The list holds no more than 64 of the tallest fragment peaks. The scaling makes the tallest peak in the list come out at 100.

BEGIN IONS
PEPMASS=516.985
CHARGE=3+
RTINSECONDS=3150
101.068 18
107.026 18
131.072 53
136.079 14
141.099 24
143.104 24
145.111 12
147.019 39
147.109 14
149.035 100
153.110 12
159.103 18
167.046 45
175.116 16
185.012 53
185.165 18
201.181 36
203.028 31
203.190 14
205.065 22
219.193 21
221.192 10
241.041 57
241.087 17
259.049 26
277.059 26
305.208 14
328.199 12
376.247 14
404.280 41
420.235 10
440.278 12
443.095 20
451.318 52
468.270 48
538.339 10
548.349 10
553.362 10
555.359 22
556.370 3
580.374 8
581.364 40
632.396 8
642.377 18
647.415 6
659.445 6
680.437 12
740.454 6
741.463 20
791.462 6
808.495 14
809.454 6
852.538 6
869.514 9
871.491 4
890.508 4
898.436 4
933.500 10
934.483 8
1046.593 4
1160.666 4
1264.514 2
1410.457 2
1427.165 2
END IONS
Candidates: {"(itraq8)-YIVQVSPLGIR": "secure"}
Share of listed intensity explained: 19%
Bonds covered: 6 of 10
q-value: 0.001
Protein match: Cleavage and polyadenylation specificity factor subunit 1 (CPSF1, Q10570)
Position in protein: 617-627
Observed mass: 1547.933 Da
Residues whose order the peaks leave open: V5-S6, P7-I10
Assigned peaks:
y1 175.116
y3-NH3 328.199
a1 440.278
b1 468.270
y5-NH3 538.339
a2 553.362
y5 555.359
b2 581.364
b3 680.437
y7 741.463
b4-NH3 791.462
b4 808.495
y8 869.514

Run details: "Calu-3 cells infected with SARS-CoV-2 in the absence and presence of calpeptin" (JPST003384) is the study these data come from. The sample originates from Homo sapiens. Sample details: strain: Calu-3; material: cells. Proteolysis: trypsin. Recorded on TripleTOF 5600.